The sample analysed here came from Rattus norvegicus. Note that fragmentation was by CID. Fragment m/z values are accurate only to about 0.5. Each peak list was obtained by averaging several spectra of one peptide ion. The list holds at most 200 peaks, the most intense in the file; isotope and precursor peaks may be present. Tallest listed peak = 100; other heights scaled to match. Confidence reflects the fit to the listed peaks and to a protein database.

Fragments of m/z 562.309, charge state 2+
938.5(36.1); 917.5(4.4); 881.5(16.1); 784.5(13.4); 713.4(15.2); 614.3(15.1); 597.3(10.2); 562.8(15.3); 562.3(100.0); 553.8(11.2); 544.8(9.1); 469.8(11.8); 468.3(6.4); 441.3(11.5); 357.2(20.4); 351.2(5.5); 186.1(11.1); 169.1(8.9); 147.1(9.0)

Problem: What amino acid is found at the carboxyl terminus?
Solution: K = lysine.

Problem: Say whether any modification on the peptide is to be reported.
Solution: None to report.

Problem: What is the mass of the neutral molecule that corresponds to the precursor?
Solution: 1122.603 Da, found by subtracting 1.00728 from the m/z and multiplying the difference by 2.

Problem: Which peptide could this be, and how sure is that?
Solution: GQGPAVQEPLK (99%)

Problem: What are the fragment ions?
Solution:
y1: 147.1
y3: 357.2
y5: 614.3
y6: 713.4
y7: 784.5
y8: 881.5
y8++: 441.3
y9: 938.5
y9++: 469.8
b2: 186.1
y4-H2O: 468.3
y5-NH3: 597.3
b2-NH3: 169.1
p-H2O++: 553.8

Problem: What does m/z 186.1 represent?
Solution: The ion b2 gives the peak at m/z 186.1; it corresponds to the first 2 residues (GQ), charge 1+.

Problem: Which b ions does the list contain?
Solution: b2.

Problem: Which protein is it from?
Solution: Microtubule-associated protein 6 (Map6, Q63560), residues 646 to 656.

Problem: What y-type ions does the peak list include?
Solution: y1, y3, y5, y6, y7, y8 and y9.